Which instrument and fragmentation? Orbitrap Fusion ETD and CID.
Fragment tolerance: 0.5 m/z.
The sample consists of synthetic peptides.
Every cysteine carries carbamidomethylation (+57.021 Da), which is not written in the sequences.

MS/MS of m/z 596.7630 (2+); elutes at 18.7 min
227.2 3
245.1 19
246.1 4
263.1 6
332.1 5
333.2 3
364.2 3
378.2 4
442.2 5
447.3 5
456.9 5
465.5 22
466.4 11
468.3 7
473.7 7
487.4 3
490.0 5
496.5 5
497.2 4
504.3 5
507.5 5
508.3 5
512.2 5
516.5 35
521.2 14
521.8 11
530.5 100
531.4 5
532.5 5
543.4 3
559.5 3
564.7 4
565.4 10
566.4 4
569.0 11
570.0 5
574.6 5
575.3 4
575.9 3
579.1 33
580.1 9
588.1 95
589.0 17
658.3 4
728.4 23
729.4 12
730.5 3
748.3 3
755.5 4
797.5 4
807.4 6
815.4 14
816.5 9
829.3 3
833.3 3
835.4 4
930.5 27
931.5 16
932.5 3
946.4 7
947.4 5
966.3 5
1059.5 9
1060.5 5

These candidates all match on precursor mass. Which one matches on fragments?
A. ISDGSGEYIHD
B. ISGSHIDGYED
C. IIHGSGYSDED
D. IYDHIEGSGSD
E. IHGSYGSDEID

Best fit: C

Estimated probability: 99%
Ions assigned: 530.5 (b10++) | 588.1 (prec-H2O++) | 930.5 (b9) | 728.4 (b7) | 245.1 (y2-H2O) | 931.5 (b9 isotope) | 815.4 (b8) | 729.4 (b7 isotope) | 565.4 (b6) | 1059.5 (b10) | 816.5 (b8 isotope) | 263.1 (y2) | 508.3 (b5) | 447.3 (y4-H2O) | 1060.5 (b10 isotope) | 966.3 (y9) | 378.2 (y3) | 797.5 (b8-H2O) | 566.4 (b6 isotope) | 829.3 (y8) | 364.2 (b3) | 227.2 (b2)